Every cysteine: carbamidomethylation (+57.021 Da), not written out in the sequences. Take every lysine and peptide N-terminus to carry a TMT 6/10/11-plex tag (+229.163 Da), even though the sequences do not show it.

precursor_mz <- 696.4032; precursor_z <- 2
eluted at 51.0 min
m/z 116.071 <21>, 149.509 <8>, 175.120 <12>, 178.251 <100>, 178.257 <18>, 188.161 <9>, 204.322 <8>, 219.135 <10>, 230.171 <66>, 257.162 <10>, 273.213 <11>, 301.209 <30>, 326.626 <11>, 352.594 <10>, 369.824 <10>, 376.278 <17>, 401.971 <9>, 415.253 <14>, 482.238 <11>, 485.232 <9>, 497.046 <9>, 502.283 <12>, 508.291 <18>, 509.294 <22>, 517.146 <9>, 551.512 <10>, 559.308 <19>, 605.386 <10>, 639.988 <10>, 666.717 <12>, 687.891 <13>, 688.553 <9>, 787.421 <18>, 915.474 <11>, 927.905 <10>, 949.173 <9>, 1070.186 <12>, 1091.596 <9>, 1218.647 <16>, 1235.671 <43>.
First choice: ANSGVEQTK
Reliability: almost certain, 99%
Modified residues: only the fixed ones; Explained intensity: 34%; Bonds covered: 7 of 8; Order taken from the database: V5-E6
Fragment ions:
intact tag: 230.171
a1: 273.213
b1: 301.209
y1: 376.278
b2: 415.253
b3: 502.283
b4: 559.308
y3: 605.386
precursor-NH3++: 687.891
b6: 787.421
b7: 915.474
y8: 1091.596

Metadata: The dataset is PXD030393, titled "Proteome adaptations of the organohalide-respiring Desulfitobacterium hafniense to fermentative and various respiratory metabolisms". Source species: Desulfitobacterium hafniense DCB-2. The sample: strain: DCB-2; material: cells; extract: OFF-Gel peptide fraction; fraction: 07. Proteins were cut into peptides with trypsin. The instrument in this experiment was Orbitrap Fusion Lumos; ions were fragmented by HCD.